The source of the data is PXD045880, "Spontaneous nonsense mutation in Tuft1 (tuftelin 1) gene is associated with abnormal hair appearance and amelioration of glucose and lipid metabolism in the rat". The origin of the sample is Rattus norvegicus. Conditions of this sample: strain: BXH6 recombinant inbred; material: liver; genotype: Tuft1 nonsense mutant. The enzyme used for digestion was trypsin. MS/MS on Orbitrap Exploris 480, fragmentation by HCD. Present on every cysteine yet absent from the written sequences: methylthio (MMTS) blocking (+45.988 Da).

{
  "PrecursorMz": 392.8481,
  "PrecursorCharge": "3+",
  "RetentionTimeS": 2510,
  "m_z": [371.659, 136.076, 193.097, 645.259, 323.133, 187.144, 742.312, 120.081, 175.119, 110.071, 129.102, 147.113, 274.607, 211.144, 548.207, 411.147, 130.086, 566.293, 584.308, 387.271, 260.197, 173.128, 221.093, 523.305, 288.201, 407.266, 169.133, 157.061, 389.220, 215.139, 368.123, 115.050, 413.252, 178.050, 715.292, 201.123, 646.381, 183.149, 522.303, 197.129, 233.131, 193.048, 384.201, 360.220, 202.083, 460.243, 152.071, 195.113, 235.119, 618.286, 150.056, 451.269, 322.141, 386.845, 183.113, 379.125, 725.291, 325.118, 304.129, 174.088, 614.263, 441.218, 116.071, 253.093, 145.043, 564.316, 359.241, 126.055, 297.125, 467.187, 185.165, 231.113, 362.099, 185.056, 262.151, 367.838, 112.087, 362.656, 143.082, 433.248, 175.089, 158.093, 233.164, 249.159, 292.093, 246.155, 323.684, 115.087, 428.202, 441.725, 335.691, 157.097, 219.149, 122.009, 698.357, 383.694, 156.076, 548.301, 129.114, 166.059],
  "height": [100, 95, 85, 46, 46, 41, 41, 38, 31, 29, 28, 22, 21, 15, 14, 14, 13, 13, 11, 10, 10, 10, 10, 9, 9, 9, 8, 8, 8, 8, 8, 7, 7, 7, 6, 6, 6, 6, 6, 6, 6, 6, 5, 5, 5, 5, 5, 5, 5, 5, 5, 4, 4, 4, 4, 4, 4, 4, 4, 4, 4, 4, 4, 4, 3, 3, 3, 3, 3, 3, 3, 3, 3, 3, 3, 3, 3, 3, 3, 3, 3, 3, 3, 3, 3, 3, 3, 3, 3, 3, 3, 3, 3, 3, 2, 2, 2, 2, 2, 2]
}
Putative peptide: GYTLPPHCSR
Match probability: 0.99
Formula: C50H77N15O14S2; Calculated monoisotopic mass: 1175.5216 Da; Mass error: +0.8 ppm; Share of listed intensity explained: 61%; Backbone bonds with an ion: 8 of 9; Species: Rattus norvegicus; Precursor neutral mass: 1175.522 Da; Residues whose order the peaks leave open: G1-Y2
Labelled peaks:
m/z 175.119: y1 +R
m/z 262.151: y2 +S
m/z 411.147: y3 +C
m/z 548.207: y4 +H
m/z 274.607: y4++
m/z 645.259: y5 +P
m/z 323.133: y5++
m/z 742.312: y6 +P
m/z 371.659: y6++
m/z 428.202: y7++ +L
m/z 221.093: b2 +GY
m/z 322.141: b3 +T
m/z 383.694: b7++
m/z 158.093: y1-NH3
m/z 725.291: y6-NH3
m/z 362.656: y6-H2O++
m/z 304.129: b3-H2O
m/z 193.097: a2
m/z 386.845: precursor-H2O+++
m/z 183.149: int(LP-CO)
m/z 187.144: int(TL-CO)
m/z 195.113: int(PP)
m/z 197.129: int(TL-H2O)
m/z 211.144: int(LP)
m/z 215.139: int(TL)
m/z 235.119: int(PH)
m/z 110.071: imm H
m/z 112.087: imm R-NH3
m/z 129.114: imm R
m/z 136.076: imm Y